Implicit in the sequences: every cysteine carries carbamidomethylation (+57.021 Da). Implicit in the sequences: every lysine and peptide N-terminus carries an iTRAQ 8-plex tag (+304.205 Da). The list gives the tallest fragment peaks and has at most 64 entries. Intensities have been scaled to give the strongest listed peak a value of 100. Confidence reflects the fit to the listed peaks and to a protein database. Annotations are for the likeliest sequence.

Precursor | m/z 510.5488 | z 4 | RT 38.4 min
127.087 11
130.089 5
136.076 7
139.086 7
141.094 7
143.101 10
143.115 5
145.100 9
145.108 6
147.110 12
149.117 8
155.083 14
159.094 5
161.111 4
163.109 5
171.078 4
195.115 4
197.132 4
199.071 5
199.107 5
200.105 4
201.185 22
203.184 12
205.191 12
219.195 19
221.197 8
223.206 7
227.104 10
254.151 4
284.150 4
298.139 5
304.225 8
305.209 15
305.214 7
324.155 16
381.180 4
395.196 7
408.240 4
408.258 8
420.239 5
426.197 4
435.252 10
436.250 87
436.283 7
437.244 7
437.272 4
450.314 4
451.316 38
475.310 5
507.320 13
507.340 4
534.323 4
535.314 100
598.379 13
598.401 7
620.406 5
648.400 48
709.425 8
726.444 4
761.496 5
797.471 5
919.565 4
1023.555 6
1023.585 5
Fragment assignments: {"451.316": "y1", "598.379": "y2", "726.444": "y3", "797.471": "y4", "1023.585": "y6", "436.250": "b1", "535.314": "b2", "648.400": "b3", "761.496": "b4", "919.565": "b6", "709.425": "y3-NH3", "408.258": "a1", "507.320": "a2", "620.406": "a3", "298.139": "internal PEA", "324.155": "internal PPE", "426.197": "internal PEAQ", "305.209": "whole tag"}
Candidate sequences: {"MVIITGPPEAQFK": "99%"}
Chemical formula: C80[13C]14H155N21[15N]2O24S
Monoisotopic mass: 2038.1746 Da
Bond coverage: 10 of 12
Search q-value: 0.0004

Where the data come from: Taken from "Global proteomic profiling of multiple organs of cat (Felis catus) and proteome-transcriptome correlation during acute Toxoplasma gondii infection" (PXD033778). The biological source of the sample is Felis catus. Sample conditions: time: 7 days post-infection. Enzymatic digestion was performed using trypsin. The instrument was TripleTOF 5600.